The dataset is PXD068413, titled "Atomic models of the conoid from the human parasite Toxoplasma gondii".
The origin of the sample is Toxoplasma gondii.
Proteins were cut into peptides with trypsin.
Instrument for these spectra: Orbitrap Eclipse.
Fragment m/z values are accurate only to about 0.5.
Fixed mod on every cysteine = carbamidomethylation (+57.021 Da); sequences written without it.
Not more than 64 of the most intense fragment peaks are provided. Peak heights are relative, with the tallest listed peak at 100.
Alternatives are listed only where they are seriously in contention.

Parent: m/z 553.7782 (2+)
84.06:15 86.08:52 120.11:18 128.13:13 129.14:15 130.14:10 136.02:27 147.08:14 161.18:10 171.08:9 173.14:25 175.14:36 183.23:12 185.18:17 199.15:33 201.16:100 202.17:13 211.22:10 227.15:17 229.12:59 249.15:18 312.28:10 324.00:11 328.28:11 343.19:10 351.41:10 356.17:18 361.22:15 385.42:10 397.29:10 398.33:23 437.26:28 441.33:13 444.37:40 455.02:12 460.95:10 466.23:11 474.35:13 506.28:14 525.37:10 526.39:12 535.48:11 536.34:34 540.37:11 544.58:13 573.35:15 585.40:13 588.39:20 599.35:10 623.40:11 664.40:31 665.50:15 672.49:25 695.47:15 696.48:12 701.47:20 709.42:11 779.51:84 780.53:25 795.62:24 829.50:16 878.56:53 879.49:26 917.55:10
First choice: DLVDQVFDR - high
Mods: none | Molecular formula: C48H75N13O17 | Precursor mass error: +1.3 ppm | Share of listed intensity explained: 44% | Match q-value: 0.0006 | Protein match: Uncharacterized protein (TGME49_227000, S8F125) | Location: 699-707 | Species: Toxoplasma gondii | Precursor neutral mass: 1105.542 Da | Residues the ladder does not order: D1-L2, F7-D8
Ions assigned: y1 at 175.14; y3 at 437.26; y4 at 536.34; y5 at 664.40; y6 at 779.51; y7 at 878.56; b2 at 229.12; b3 at 328.28; b2-H2O at 211.22; a2 at 201.16; imm. L/I at 86.08; imm. F at 120.11; y5 M+1 at 665.50; y6 M+1 at 780.53; y7 M+1 at 879.49